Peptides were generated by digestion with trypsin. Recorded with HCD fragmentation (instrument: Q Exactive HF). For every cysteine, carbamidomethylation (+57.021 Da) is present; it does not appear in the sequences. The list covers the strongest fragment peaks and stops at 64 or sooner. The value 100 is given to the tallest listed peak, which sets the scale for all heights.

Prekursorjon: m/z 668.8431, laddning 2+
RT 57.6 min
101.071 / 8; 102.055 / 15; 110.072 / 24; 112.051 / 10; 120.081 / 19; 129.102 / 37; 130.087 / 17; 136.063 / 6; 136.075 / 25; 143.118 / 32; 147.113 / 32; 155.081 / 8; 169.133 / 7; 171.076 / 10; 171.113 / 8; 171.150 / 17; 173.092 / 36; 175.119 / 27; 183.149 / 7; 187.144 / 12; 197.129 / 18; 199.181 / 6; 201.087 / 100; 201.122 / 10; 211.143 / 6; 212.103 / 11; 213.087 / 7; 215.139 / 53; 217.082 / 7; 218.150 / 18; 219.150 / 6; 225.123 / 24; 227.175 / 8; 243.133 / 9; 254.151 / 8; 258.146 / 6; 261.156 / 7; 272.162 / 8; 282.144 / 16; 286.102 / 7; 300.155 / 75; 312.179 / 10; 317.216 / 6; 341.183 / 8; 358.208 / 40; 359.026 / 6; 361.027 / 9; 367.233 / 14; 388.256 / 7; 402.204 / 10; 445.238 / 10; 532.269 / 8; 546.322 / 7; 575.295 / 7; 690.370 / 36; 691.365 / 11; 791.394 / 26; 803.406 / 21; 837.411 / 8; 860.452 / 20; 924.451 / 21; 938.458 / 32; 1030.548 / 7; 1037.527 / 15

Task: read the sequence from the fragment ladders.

Converting the precursor at m/z 668.8431 (2+) to neutral mass gives 1335.672 Da.

Reading the y ions from the C-terminus, with water plus a proton (19.018) as the start:
y1 147.113: +128.095 = K
y2 261.156: +114.043 = N
y3 358.208: +97.052 = P
y4 445.238: +87.030 = S
y5 532.269: +87.031 = S
y(n) 791.394: +259.125 = a gap that may be K + M (this step gives no order)
y(n) 938.458: +147.064 = F
y(n) 1037.527: +99.069 = V
From the final y ion to the whole peptide (MH+): 299.15 = a gap that may be L/I + W (this step gives no order)

b fragments, read from the N-terminus, starting with one proton (1.007):
b2 201.087: +200.080 = a gap that may be A + E (this step gives no order)
b3 300.155: +99.068 = V

Partial sequence: [gap 200.080]VVF[gap 259.125]SSPNK.

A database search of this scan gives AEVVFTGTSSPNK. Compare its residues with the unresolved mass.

Gap 200.080 -> AE (200.080)
Gap 259.125 -> TGT (259.117)
Its calculated mass is 1335.667 Da, and the precursor gives 1335.672.

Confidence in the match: very high, 99%
Explained peaks: imm E = 102.055 | imm F = 120.081 | y1-H2O = 129.102 | y1-NH3 = 130.087 | y1 = 147.113 | a2 = 173.092 | b2 = 201.087 | int(PN) = 212.103 | y2 = 261.156 | a3 = 272.162 | b3-H2O = 282.144 | b3 = 300.155 | y3-NH3 = 341.183 | y3 = 358.208 | y4 = 445.238 | y5 = 532.269 | y8 = 791.394 | y9 = 938.458 | y10 = 1037.527